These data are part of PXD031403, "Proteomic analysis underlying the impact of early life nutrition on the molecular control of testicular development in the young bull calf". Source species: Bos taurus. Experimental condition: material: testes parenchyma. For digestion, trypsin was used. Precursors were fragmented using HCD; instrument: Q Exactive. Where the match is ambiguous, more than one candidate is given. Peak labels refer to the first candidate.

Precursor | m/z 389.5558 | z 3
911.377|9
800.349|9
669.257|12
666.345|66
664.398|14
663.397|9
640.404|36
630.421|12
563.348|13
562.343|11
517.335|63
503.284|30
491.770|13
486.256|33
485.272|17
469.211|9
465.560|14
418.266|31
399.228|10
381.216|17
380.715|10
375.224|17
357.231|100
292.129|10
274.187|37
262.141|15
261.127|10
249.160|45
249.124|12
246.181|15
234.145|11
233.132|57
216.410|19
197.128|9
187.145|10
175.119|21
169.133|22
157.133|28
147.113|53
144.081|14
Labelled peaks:
| m/z | ion |
|---|---|
| 147.113 | y1 +K |
| 246.181 | y2 +V |
| 399.228 | y7++ |
| 491.770 | y9++ +AN |
| 157.133 | a2 |
What it could be:
- ALANHSDLVVK (fairly high, 90%)
Mods: none
Molecular formula: C51H87N15O16
Calculated monoisotopic mass: 1165.6455 Da
Mass error: +0.0 ppm
Explained intensity: 13%
Cleavages seen: 4 of 10
Taxon: Bos taurus